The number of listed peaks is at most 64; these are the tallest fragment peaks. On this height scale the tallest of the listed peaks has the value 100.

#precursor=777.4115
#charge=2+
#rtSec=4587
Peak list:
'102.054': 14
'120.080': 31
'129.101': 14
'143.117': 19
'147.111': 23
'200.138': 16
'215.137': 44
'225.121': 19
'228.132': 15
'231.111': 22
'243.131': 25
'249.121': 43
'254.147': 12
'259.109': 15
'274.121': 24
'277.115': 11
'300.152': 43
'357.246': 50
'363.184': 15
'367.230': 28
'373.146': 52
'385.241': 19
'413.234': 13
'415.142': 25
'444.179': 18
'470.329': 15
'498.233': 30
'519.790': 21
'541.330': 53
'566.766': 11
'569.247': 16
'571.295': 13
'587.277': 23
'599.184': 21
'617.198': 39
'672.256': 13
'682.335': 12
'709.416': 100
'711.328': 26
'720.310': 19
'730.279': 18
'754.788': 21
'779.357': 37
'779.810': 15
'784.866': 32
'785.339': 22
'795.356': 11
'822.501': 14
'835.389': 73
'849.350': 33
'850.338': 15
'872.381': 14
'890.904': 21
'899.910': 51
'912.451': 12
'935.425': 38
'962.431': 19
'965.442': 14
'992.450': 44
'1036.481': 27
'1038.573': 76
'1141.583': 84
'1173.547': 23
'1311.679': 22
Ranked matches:
  ELGICPDDAAVIPIK (prob. 99%)
Mods: none; Precursor mass error: -5.6 ppm; Cleavages seen: 7 of 14; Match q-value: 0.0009; Species: Homo sapiens; Observed mass: 1552.808 Da; Residues whose order the peaks leave open: E1-L2, P6-V11, P13-I14
Peak annotations: 147.111 y1, 357.246 y3, 470.329 y4, 1038.573 y10, 519.790 y10^2, 1141.583 y11, 571.295 y11^2, 1311.679 y13, 243.131 b2, 300.152 b3, 413.234 b4, 129.101 y1-18, 225.121 b2-18, 498.233 b5-18, 102.054 a1, 215.137 a2, 385.241 a4, 274.121 internal GIC, 569.247 internal PDDAAV

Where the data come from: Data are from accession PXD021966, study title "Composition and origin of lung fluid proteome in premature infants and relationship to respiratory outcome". Sample source (organism): Homo sapiens. The peptides come from proteins digested with trypsin. Precursors were fragmented using HCD; instrument: Q Exactive.